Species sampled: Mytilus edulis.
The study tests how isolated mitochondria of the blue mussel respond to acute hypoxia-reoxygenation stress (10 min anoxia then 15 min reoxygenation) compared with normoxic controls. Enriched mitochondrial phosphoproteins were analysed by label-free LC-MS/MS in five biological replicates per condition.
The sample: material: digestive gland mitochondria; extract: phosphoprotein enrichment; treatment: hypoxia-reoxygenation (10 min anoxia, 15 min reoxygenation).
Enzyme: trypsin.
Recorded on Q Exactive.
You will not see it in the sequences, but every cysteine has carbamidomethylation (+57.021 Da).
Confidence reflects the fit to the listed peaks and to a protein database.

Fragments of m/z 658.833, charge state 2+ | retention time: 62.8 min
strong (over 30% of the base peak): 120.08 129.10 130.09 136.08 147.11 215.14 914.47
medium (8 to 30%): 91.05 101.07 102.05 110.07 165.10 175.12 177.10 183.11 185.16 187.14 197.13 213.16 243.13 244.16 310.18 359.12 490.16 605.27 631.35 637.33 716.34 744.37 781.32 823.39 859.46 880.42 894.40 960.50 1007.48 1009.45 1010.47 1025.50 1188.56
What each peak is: 147.11 = y1; 310.18 = y2; 1025.50 = y8; 1188.56 = y9; 781.32 = b6; 894.40 = b7; 1007.48 = b8; 129.10 = y1-18; 130.09 = y1-17; 359.12 = internal DNE; 490.16 = internal DNEM; 102.05 = imm E; 136.08 = imm Y
Best match: KYDNEMLLYK 0.99
Modified residues: none; Chemical formula: C60H93N13O18S; Calculated mass: 1315.6482 Da; Bonds covered: 6 of 9; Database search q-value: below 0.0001; Protein: inositol-polyphosphate 5-phosphatase (MEDL_15374, A0A8S3QWF1); Residues: 352-361; Protein's organism: Mytilus edulis